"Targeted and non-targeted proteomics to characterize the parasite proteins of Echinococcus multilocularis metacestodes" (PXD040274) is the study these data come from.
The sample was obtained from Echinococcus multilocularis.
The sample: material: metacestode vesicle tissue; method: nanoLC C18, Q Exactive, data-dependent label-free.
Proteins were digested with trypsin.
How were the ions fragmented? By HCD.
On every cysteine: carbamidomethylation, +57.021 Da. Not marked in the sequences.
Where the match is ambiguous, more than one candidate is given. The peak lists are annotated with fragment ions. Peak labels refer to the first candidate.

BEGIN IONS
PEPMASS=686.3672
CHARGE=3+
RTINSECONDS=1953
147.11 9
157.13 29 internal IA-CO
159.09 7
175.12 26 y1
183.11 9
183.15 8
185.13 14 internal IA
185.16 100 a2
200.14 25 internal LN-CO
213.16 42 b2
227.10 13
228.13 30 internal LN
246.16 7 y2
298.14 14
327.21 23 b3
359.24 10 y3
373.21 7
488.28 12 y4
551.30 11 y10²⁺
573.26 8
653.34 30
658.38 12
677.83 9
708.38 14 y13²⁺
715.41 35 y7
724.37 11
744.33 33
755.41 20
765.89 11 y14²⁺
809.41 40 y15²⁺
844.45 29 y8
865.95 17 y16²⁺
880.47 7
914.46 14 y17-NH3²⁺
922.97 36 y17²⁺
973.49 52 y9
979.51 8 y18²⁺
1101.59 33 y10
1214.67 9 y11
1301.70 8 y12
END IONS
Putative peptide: VLNLSDNSLKEEGGIEIAR (confidence 0.99)
Mods: none; Elemental formula: C87H149N25O32; Theoretical neutral mass: 2056.0800 Da; Matched intensity: 76%; Bonds covered: 16 of 18; Observed mass: 2056.080 Da; Residues whose order the peaks leave open: G13-I15